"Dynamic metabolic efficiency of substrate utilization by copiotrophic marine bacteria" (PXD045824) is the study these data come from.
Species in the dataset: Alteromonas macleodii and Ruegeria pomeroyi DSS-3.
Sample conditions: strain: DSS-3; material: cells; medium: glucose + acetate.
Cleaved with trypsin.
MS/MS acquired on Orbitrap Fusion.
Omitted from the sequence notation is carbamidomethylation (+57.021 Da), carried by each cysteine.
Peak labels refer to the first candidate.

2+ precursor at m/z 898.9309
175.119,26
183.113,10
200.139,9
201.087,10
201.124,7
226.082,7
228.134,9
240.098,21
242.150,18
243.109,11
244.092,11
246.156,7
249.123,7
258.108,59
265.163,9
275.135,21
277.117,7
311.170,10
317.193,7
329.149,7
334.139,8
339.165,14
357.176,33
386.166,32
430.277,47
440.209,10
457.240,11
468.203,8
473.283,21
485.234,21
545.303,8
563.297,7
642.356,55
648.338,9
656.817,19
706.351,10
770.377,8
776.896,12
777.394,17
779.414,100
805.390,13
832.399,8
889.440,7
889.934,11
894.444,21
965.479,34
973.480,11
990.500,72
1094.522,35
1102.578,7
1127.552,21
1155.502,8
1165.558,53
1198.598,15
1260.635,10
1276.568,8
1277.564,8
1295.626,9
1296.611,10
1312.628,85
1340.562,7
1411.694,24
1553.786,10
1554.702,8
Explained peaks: {"175.119": "y1", "200.139": "int(QV-CO)", "201.087": "int(AE)", "228.134": "int(QV)", "240.098": "b3-H2O", "246.156": "y2", "258.108": "b3", "317.193": "y3", "339.165": "int(EQV-H2O)", "357.176": "int(EQV)", "386.166": "b4", "430.277": "y4", "457.240": "a5", "485.234": "b5", "545.303": "y5", "642.356": "y6", "656.817": "y12++", "706.351": "y13++", "770.377": "y14++", "779.414": "y7", "894.444": "y8", "965.479": "y9", "1094.522": "y10", "1155.502": "b11", "1165.558": "y11", "1312.628": "y12", "1411.694": "y13"}
ID: GAEQVFAEADHPDLAAR (0.99)
Modifications: none
Elemental formula: C77H117N23O27
Calculated monoisotopic mass: 1795.8489 Da
Precursor error: -0.9 ppm
Intensity explained: 63%
Backbone bonds with an ion: 14 of 16
Source protein: ABC transporter, transmembrane ATP-binding protein, putative (SPO0574, Q5LVX1)
Taxon: Ruegeria pomeroyi
Observed mass: 1795.847 Da
Order not shown by the fragments: G1-E3
Likely also present: NQGPSLAHPFGTDQLGR [z=2] - b2 243.109, y4 473.283, b8 805.390, y9 990.500, y10 1127.552, y11 1198.598